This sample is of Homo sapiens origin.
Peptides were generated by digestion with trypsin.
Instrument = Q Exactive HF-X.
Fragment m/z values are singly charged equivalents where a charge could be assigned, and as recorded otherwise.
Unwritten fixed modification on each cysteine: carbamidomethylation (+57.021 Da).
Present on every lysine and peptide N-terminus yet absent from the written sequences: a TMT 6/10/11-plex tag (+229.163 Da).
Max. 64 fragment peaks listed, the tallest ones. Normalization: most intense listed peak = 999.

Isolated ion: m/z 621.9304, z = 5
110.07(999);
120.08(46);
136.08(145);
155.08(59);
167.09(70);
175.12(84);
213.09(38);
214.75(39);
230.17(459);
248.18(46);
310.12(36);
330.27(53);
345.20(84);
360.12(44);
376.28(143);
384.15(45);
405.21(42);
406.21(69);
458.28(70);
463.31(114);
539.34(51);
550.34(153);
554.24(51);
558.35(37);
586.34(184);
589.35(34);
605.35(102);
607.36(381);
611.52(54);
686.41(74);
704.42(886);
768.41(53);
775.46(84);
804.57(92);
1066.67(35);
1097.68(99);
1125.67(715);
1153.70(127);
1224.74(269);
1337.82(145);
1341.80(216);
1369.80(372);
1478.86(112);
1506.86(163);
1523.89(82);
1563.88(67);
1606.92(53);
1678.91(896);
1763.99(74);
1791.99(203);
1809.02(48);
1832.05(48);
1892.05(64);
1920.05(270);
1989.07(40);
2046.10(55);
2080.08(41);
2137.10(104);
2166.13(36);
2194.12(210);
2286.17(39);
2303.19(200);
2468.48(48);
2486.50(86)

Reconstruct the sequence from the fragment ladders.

A neutral mass of 3104.616 Da follows from the precursor at m/z 621.9304 with charge 5+.

In the y series, reading runs from the C-terminus and begins at water plus a proton (19.018):
y1 376.28: +357.26 = K(+229.16)
y2 463.31: +87.03 = S
y3 550.34: +87.03 = S
y4 607.36: +57.02 = G
y5 704.42: +97.06 = P
y6 775.46: +71.04 = A
From the final y ion to the whole peptide (MH+): 2330.16 = a gap, left open

b-ion series, N-terminus onward, starting at 1.007 (a proton):
b1 345.20: +344.19 = D with the terminal +229.16
b2 458.28: +113.08 = L/I
b3 605.35: +147.07 = F
b4 768.41: +163.06 = Y
b5 1125.67: +357.26 = K(+229.16)
b7 1369.80: +244.13 = a gap that could be F + P, or L/I + M
b8 1506.86: +137.06 = H
b9 1563.88: +57.02 = G
b10 1678.91: +115.03 = D
b11 1791.99: +113.08 = L/I
b12 1920.05: +128.06 = Q
b13 2080.08: +160.03 = C(+57.02)
b14 2137.10: +57.02 = G
b15 2194.12: +57.02 = G

Between the cleavages of b 2194.12 and y 775.46, by the precursor mass: 137.05 = H

Combined: DLFYK{244.13}HGDLQCGGHAPGSSK. These steps give only the mass of each gap. Leu and Ile weigh the same, so both are written L.

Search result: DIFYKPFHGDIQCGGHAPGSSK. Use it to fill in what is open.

244.13 Da is PF, whose residues add up to 244.121.
Whole peptide: calculated 3104.611 Da, measured 3104.616.

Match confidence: 99%
Identified fragments: 376.28 (y1) | 463.31 (y2) | 550.34 (y3) | 607.36 (y4) | 704.42 (y5) | 775.46 (y6) | 345.20 (b1) | 458.28 (b2) | 605.35 (b3) | 768.41 (b4) | 1125.67 (b5) | 1369.80 (b7) | 1506.86 (b8) | 1563.88 (b9) | 1678.91 (b10) | 1791.99 (b11) | 1920.05 (b12) | 2080.08 (b13) | 2137.10 (b14) | 2194.12 (b15) | 589.35 (y4-H2O) | 686.41 (y5-H2O) | 1097.68 (a5) | 1341.80 (a7) | 1478.86 (a8) | 1763.99 (a11) | 1892.05 (a12) | 2166.13 (a15) | 155.08 (PG internal) | 310.12 (HGD internal) | 554.24 (PFHGD internal) | 110.07 (immonium H) | 120.08 (immonium F) | 136.08 (immonium Y) | 230.17 (tag ion)